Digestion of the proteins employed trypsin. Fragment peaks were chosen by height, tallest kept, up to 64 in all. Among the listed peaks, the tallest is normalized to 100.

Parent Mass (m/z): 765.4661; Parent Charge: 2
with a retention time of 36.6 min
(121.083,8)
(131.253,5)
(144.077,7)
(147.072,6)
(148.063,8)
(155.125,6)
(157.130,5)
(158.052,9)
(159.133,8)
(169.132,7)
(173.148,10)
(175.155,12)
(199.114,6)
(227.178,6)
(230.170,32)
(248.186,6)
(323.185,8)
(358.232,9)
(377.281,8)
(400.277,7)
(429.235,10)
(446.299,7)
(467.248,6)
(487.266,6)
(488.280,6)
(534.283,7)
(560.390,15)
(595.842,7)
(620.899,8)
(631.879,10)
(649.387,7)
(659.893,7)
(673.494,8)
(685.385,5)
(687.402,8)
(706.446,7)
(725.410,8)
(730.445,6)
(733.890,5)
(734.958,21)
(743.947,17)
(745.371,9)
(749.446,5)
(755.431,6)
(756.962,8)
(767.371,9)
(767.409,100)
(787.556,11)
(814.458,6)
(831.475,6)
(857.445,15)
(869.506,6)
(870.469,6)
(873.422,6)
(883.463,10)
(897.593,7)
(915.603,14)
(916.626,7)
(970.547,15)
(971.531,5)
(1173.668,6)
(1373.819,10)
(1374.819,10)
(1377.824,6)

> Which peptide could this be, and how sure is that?
(tmt)-QEQELLIAK(tmt)
ID confidence: very high

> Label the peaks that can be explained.
* 230.170 = cleaved tag
* 358.232 = b1
* 487.266 = b2
* 560.390 = y3
* 673.494 = y4
* 756.962 = p-NH3(2+)
* 857.445 = b5
* 897.593 = y6-H2O
* 915.603 = y6
* 970.547 = b6

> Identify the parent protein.
Intraflagellar transport particle protein IFT20 (HaLaN_14464, A0A699Z557, Haematococcus lacustris), residues 115 to 123.

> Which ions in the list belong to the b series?
b1, b2, b5 and b6.

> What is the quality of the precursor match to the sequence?
m/z (calc) = 765.4688; error = -3.5 ppm.